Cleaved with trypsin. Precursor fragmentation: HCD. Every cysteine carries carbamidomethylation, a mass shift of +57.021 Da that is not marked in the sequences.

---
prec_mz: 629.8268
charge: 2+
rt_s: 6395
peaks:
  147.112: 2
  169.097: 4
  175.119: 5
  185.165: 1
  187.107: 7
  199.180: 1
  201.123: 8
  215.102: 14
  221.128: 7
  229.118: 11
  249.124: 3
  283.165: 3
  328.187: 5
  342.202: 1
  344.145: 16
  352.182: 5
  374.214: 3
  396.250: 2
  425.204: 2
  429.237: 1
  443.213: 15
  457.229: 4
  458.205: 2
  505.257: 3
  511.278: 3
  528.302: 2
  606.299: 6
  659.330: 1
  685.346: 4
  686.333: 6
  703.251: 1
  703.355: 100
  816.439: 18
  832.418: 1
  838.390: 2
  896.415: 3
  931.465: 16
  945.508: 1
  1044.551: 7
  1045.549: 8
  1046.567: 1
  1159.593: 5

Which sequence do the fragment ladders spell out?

The neutral mass of the precursor (m/z 629.8268, 2+) is 1257.639 Da.

y series, C-terminal end first, starting from the mass of water plus a proton (19.018):
y1 175.119: +156.101 = R
y3 374.214: +199.095 = a gap that fits A + Q (order open)
y4 505.257: +131.043 = M
y5 606.299: +101.042 = T
y6 703.355: +97.056 = P
y7 816.439: +113.084 = L/I
y8 931.465: +115.026 = D
y9 1044.551: +113.086 = L/I
Intact peptide (MH+) less the final y ion: 214.10 = a gap that fits D + V (order open)

b series, N-terminal residue first, counted from a proton (1.007):
b2 215.102: +214.095 = a gap that fits D + V (order open)
b3 328.187: +113.085 = L/I
b4 443.213: +115.026 = D

Putting the steps together: <gap 214.095>LDLPTM<gap 199.095>R. This is not a full sequence. L is written for L/I.

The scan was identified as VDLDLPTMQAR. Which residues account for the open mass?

- VD: calculated 214.095, observed 214.095
- QA: calculated 199.096, observed 199.095
Its calculated mass is 1257.639 Da, and the precursor gives 1257.639.

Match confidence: confident
Annotation:
| m/z | ion |
|---|---|
| 175.119 | y(1)+ |
| 187.107 | a(2)+ |
| 201.123 | internal DL-CO |
| 215.102 | b(2)+ |
| 229.118 | internal DL |
| 328.187 | b(3)+ |
| 342.202 | internal LDL |
| 344.145 | internal DLD |
| 352.182 | y(6)++ |
| 374.214 | y(3)+ |
| 425.204 | b(4)-H2O+ |
| 443.213 | b(4)+ |
| 457.229 | y(8)-H2O++ |
| 458.205 | internal PTMQ |
| 505.257 | y(4)+ |
| 606.299 | y(5)+ |
| 685.346 | y(6)-H2O+ |
| 686.333 | y(6)-NH3+ |
| 703.355 | y(6)+ |
| 816.439 | y(7)+ |
| 931.465 | y(8)+ |
| 1044.551 | y(9)+ |
| 1045.549 | y(9)+ 13C |